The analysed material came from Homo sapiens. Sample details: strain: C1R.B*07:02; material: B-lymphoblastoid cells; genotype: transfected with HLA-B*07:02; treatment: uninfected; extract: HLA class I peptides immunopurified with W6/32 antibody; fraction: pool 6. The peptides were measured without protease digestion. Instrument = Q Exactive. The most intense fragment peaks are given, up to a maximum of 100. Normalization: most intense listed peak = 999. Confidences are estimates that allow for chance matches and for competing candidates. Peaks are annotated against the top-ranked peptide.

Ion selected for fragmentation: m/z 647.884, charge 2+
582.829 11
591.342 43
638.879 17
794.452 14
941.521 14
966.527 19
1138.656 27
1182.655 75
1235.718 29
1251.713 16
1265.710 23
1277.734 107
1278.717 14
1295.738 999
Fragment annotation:
1138.656 y10
638.879 parent-H2O 2+
Shortlist:
  RPNLPRTVTQL (confidence 60%)
  other (confidence 40%)
Measured neutral mass: 1293.753 Da